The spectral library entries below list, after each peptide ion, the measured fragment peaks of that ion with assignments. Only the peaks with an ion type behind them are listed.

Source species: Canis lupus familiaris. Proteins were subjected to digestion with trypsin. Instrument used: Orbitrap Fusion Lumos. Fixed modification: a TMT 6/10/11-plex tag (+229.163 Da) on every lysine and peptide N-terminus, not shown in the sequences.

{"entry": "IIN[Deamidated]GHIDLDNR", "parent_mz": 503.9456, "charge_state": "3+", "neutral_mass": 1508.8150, "mass": [110.071, 175.119, 230.170, 272.135, 289.161, 315.259, 343.254, 383.227, 428.342, 456.339, 497.281, 517.273, 571.365, 600.395, 628.386, 632.300, 728.358, 745.385], "rel_int": [81, 21, 34, 13, 92, 12, 34, 23, 8, 28, 21, 24, 28, 16, 100, 56, 9, 43], "ann": ["immonium H", "y1", "cleaved tag", "y2-NH3", "y2", "a1", "b1", "b5++", "a2", "b2", "b7++", "y4", "b3", "a4", "b4", "y5", "y6-NH3", "y6"]}
Match confidence: 0.99